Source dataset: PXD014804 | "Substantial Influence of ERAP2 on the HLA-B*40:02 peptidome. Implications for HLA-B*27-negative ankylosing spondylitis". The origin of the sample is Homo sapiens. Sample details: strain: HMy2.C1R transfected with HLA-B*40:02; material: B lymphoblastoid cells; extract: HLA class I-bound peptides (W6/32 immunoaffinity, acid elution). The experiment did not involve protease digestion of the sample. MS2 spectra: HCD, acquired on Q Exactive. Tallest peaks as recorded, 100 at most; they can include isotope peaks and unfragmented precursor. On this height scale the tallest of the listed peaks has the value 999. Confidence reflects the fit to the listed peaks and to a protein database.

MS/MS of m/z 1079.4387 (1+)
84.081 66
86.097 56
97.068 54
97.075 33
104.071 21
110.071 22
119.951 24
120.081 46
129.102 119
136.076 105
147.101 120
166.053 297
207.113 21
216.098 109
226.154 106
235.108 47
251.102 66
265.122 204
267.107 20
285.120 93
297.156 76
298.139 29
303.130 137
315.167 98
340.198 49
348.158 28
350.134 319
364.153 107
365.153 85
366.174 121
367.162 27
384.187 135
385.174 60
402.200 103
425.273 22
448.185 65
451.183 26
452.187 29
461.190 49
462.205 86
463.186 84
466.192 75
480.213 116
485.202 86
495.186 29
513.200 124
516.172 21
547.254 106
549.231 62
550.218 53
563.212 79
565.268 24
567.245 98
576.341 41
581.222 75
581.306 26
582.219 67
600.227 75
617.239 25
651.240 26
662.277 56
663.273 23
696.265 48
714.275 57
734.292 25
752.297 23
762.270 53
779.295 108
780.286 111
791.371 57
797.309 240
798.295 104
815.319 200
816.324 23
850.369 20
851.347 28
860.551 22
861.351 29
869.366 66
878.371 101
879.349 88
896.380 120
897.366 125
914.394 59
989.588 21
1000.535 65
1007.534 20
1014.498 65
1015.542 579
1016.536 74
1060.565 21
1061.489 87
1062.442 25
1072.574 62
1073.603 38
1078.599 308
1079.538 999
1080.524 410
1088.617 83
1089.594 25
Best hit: SFDYSNTVM[+15.9949]
Assignment confidence: 99%
Alternative assignments: none close
PTMs: oxidation on M9; Monoisotopic mass: 1078.4277 Da; Precursor mass error: +3.4 ppm; Explained intensity: 39%; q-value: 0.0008; Neutral mass: 1078.431 Da; Order not fixed by the main ion series: S1-F2
Fragment ions: 120.081 [immonium F] | 136.076 [immonium Y] | 166.053 [y1] | 207.113 [a2] | 235.108 [b2] | 265.122 [y2] | 285.120 [SNT-18 internal] | 297.156 [NTV-18 internal] | 303.130 [SNT internal] | 315.167 [NTV internal] | 348.158 [y3-18] | 350.134 [b3] | 366.174 [y3] | 402.200 [SNTV internal] | 462.205 [y4-18] | 463.186 [y4-17] | 466.192 [YSNT internal] | 480.213 [y4] | 485.202 [a4] | 495.186 [b4-18] | 513.200 [b4] | 549.231 [y5-18] | 550.218 [y5-17] | 567.245 [y5] | 600.227 [b5] | 696.265 [b6-18] | 714.275 [b6] | 797.309 [b7-18] | 798.295 [b7-17] | 815.319 [b7] | 816.324 [b7 M+1] | 896.380 [b8-18] | 897.366 [b8-17] | 914.394 [b8]